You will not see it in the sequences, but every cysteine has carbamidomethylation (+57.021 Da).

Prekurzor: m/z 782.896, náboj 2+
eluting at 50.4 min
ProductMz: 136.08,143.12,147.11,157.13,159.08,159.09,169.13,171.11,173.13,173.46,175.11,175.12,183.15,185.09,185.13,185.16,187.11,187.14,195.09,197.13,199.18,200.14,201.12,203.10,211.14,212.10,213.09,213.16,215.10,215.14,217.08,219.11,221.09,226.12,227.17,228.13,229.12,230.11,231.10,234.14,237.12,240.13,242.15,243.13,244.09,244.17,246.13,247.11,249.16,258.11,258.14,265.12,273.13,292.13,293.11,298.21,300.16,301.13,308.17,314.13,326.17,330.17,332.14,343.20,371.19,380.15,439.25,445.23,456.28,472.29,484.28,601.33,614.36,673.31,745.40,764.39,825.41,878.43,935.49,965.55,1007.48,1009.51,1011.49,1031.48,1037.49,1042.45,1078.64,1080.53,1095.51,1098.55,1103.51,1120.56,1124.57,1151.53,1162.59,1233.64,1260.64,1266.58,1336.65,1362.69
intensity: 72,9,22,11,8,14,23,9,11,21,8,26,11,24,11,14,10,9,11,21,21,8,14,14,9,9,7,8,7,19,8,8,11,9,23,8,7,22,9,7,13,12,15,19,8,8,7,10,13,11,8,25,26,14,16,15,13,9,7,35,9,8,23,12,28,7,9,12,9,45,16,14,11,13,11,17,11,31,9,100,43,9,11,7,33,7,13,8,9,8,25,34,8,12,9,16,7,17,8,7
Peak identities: 175.12 -> y1 +R; 472.29 -> y4 +PSL; 601.33 -> y5 +E; 764.39 -> y6 +Y; 878.43 -> y7 +N; 1007.48 -> y8 +E; 1120.56 -> y9 +L; 1233.64 -> y10 +L; 1362.69 -> y11 +E; 203.10 -> b2 +TT; 332.14 -> b3 +E; 445.23 -> b4 +L; 185.09 -> b2-H2O; 314.13 -> b3-H2O; 175.11 -> a2; 136.08 -> Imm-Y
Leading candidate: TTELLENYEPSLR
Conf.: 0.99
PTMs: none; Chemical formula: C68H109N17O25; Theoretical neutral mass: 1563.7781 Da; Matched intensity: 27%; Backbone bonds with an ion: 9 of 12; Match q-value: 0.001; Precursor neutral mass: 1563.777 Da; Termini: one end was not made by the enzyme; Stretches of unproven order: P10-L12

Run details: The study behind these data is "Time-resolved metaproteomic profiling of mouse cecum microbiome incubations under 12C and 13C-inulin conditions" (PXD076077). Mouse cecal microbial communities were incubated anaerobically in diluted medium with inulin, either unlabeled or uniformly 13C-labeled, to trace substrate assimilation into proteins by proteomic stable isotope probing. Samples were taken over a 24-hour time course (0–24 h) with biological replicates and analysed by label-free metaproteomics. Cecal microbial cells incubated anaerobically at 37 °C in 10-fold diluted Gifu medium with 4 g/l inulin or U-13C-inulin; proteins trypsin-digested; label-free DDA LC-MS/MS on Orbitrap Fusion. Proteolysis was carried out with trypsin. Instrument: Orbitrap Fusion, HCD.